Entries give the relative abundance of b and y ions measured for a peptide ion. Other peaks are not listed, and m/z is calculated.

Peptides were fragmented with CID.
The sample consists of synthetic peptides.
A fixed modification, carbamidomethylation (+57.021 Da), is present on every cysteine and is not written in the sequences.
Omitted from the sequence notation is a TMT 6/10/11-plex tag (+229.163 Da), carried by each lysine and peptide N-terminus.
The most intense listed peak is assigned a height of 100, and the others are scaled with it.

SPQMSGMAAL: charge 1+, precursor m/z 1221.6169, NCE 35
<p m="542.314" h="10"/> "b3"
<p m="549.270" h="1"/> "y6"
<p m="673.354" h="15"/> "b4"
<p m="680.311" h="2"/> "y7"
<p m="760.386" h="16"/> "b5"
<p m="817.408" h="17"/> "b6"
<p m="905.422" h="33"/> "y9"
<p m="948.448" h="57"/> "b7"
<p m="1019.485" h="79"/> "b8"
<p m="1090.522" h="100"/> "b9"

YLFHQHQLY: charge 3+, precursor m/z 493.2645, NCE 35
<p m="182.081" h="13"/> "y1"
<p m="295.165" h="8"/> "y2"
<p m="395.726" h="100"/> "b4++"
<p m="413.204" h="2"/> "y6++"
<p m="423.224" h="2"/> "y3"
<p m="459.755" h="5"/> "b5++"
<p m="506.318" h="4"/> "b2"
<p m="528.285" h="41"/> "b6++"
<p m="592.314" h="78"/> "b7++"
<p m="648.856" h="58"/> "b8++"
<p m="653.386" h="6"/> "b3"
<p m="688.341" h="2"/> "y5"
<p m="790.445" h="2"/> "b4"
<p m="918.503" h="3"/> "b5"

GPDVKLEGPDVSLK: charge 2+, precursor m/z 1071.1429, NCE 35
<p m="376.276" h="22"/> "y1"
<p m="489.360" h="13"/> "y2"
<p m="499.271" h="54"/> "b3"
<p m="576.392" h="23"/> "y3"
<p m="598.340" h="9"/> "b4"
<p m="599.366" h="8"/> "b7++"
<p m="627.877" h="3"/> "b8++"
<p m="675.460" h="80"/> "y4"
<p m="676.403" h="18"/> "b9++"
<p m="733.916" h="34"/> "b10++"
<p m="772.477" h="7"/> "y10++"
<p m="783.451" h="9"/> "b11++"
<p m="790.487" h="4"/> "y5"
<p m="822.011" h="100"/> "y11++"
<p m="826.967" h="8"/> "b12++"
<p m="883.509" h="12"/> "b13++"
<p m="887.540" h="16"/> "y6"
<p m="928.051" h="22"/> "y13++"
<p m="944.561" h="91"/> "y7"
<p m="955.598" h="49"/> "b5"
<p m="1073.604" h="1"/> "y8"
<p m="1186.688" h="26"/> "y9"
<p m="1197.724" h="70"/> "b7"
<p m="1254.746" h="19"/> "b8"
<p m="1351.799" h="2"/> "b9"
<p m="1466.826" h="71"/> "b10"
<p m="1543.946" h="15"/> "y10"
<p m="1565.894" h="14"/> "b11"
<p m="1643.014" h="34"/> "y11"
<p m="1652.926" h="6"/> "b12"
<p m="1758.041" h="1"/> "y12"
<p m="1766.010" h="7"/> "b13"
<p m="1855.094" h="2"/> "y13"

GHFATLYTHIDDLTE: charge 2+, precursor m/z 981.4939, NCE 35
<p m="424.251" h="3"/> "b2"
<p m="510.279" h="1"/> "b7++"
<p m="553.754" h="1"/> "y9++"
<p m="560.803" h="2"/> "b8++"
<p m="571.319" h="4"/> "b3"
<p m="629.333" h="12"/> "b9++"
<p m="642.356" h="5"/> "b4"
<p m="685.875" h="20"/> "b10++"
<p m="705.330" h="2"/> "y6"
<p m="743.404" h="35"/> "b5"
<p m="800.901" h="100"/> "b12++"
<p m="838.402" h="4"/> "y14++"
<p m="842.389" h="10"/> "y7"
<p m="856.488" h="15"/> "b6"
<p m="857.444" h="49"/> "b13++"
<p m="907.967" h="19"/> "b14++"
<p m="943.437" h="8"/> "y8"
<p m="1019.551" h="20"/> "b7"
<p m="1106.500" h="7"/> "y9"
<p m="1120.599" h="12"/> "b8"
<p m="1219.584" h="3"/> "y10"
<p m="1257.658" h="6"/> "b9"
<p m="1320.632" h="2"/> "y11"
<p m="1370.742" h="2"/> "b10"
<p m="1391.669" h="1"/> "y12"
<p m="1538.737" h="1"/> "y13"

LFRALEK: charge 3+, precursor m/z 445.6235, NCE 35
<p m="309.705" h="10"/> "y3++"
<p m="323.716" h="58"/> "b3++"
<p m="343.254" h="21"/> "b1"
<p m="345.223" h="7"/> "y4++"
<p m="359.234" h="14"/> "b4++"
<p m="376.276" h="85"/> "y1"
<p m="415.776" h="14"/> "b5++"
<p m="423.274" h="4"/> "y5++"
<p m="480.297" h="29"/> "b6++"
<p m="490.323" h="44"/> "b2"
<p m="496.808" h="27"/> "y6++"
<p m="505.318" h="100"/> "y2"
<p m="618.402" h="32"/> "y3"
<p m="689.440" h="33"/> "y4"
<p m="830.545" h="1"/> "b5"
<p m="959.588" h="2"/> "b6"

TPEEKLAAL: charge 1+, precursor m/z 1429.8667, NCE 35
<p m="557.313" h="3"/> "b3"
<p m="686.356" h="8"/> "b4"
<p m="744.518" h="11"/> "y5"
<p m="873.561" h="11"/> "y6"
<p m="1002.603" h="1"/> "y7"
<p m="1043.614" h="51"/> "b5"
<p m="1099.656" h="90"/> "y8"
<p m="1156.698" h="69"/> "b6"
<p m="1227.735" h="94"/> "b7"
<p m="1298.772" h="100"/> "b8"

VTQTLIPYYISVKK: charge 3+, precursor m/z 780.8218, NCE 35
<p m="329.239" h="13"/> "b1"
<p m="367.270" h="3"/> "y2++"
<p m="376.276" h="15"/> "y1"
<p m="416.805" h="4"/> "y3++"
<p m="430.286" h="6"/> "b2"
<p m="460.321" h="23"/> "y4++"
<p m="516.863" h="13"/> "y5++"
<p m="558.345" h="11"/> "b3"
<p m="598.394" h="10"/> "y6++"
<p m="659.393" h="30"/> "b4"
<p m="679.926" h="4"/> "y7++"
<p m="728.452" h="99"/> "y8++"
<p m="733.534" h="27"/> "y2"
<p m="772.477" h="15"/> "b5"
<p m="784.994" h="12"/> "y9++"
<p m="832.602" h="12"/> "y3"
<p m="841.536" h="13"/> "y10++"
<p m="885.561" h="100"/> "b6"
<p m="892.060" h="16"/> "y11++"
<p m="919.634" h="46"/> "y4"
<p m="956.090" h="8"/> "y12++"
<p m="983.095" h="24"/> "b13++"
<p m="1006.613" h="32"/> "y13++"
<p m="1032.718" h="18"/> "y5"
<p m="1145.677" h="6"/> "b8"
<p m="1195.781" h="7"/> "y6"
<p m="1308.740" h="4"/> "b9"
<p m="1358.845" h="3"/> "y7"
<p m="1421.824" h="3"/> "b10"
<p m="1455.898" h="40"/> "y8"
<p m="1568.982" h="2"/> "y9"

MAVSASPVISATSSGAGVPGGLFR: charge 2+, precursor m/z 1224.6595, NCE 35
<p m="361.211" h="11"/> "b1"
<p m="432.248" h="30"/> "b2"
<p m="492.293" h="1"/> "y4"
<p m="531.316" h="41"/> "b3"
<p m="549.314" h="1"/> "y5"
<p m="618.348" h="35"/> "b4"
<p m="646.367" h="69"/> "y6"
<p m="689.385" h="40"/> "b5"
<p m="745.436" h="3"/> "y7"
<p m="776.417" h="72"/> "b6"
<p m="802.457" h="13"/> "y8"
<p m="873.494" h="7"/> "y9"
<p m="930.516" h="16"/> "y10"
<p m="972.539" h="30"/> "b8"
<p m="1017.548" h="13"/> "y11"
<p m="1085.623" h="34"/> "b9"
<p m="1104.580" h="16"/> "y12"
<p m="1172.655" h="14"/> "b10"
<p m="1205.627" h="16"/> "y13"
<p m="1243.692" h="5"/> "b11"
<p m="1276.664" h="18"/> "y14"
<p m="1344.740" h="7"/> "b12"
<p m="1363.696" h="60"/> "y15"
<p m="1431.771" h="3"/> "b13"
<p m="1476.781" h="24"/> "y16"
<p m="1518.803" h="3"/> "b14"
<p m="1575.849" h="9"/> "y17"
<p m="1646.862" h="9"/> "b16"
<p m="1672.902" h="100"/> "y18"
<p m="1703.884" h="10"/> "b17"
<p m="1759.934" h="40"/> "y19"
<p m="1802.952" h="40"/> "b18"
<p m="1830.971" h="14"/> "y20"
<p m="1900.005" h="4"/> "b19"
<p m="1918.003" h="40"/> "y21"